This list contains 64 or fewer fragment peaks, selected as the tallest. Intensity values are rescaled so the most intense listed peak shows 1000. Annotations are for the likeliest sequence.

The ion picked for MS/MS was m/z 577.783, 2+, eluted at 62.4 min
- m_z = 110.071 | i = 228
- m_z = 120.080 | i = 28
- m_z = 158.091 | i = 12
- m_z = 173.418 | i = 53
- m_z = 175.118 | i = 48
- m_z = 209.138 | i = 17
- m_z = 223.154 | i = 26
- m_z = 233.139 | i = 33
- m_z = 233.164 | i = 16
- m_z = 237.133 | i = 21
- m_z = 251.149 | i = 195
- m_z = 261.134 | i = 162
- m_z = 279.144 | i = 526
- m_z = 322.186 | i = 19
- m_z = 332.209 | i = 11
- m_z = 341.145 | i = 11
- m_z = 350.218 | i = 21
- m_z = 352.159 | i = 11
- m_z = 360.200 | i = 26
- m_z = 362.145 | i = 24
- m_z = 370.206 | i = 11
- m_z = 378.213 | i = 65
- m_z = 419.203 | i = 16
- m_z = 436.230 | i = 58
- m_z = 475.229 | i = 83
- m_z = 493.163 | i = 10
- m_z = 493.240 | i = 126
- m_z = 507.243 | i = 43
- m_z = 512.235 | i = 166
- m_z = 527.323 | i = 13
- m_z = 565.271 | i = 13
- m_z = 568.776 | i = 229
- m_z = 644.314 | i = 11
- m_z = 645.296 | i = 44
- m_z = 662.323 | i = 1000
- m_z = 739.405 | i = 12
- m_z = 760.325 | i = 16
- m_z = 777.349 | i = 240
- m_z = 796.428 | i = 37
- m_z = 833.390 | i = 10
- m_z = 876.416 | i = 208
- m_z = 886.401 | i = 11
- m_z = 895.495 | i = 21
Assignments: y1 at 175.118, y2 at 322.186, y3 at 436.230, y4 at 565.271, b4 at 370.206, y1-NH3 at 158.091, y3-NH3 at 419.203, prec-H2O²⁺ at 568.776, Imm-F at 120.080
Peptide matches:
1. KGSPYGENFR (90%)
Share of listed intensity explained: 11% | Bonds covered: 5 of 9 | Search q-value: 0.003 | From protein: Angiogenin-4 (Ang4, Q3TMQ6) | Organism: Mus musculus | Measured neutral mass: 1153.551 Da

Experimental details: Source species: Mus musculus. The study asks how the small GTPase Rab27 shapes brain vascular integrity and immune cell entry into brain tumors. CD31-positive endothelial cells were sorted from brains of Rab27a/b double heterozygous and double knockout mice, from normal brain and from GL261 glioma tumors, and compared by label-free proteomics. Recorded for this sample: genotype: Rab27a/b double heterozygous; time: 3 months of age. Proteins were proteolysed with trypsin. The mass spectrometer was Orbitrap Fusion.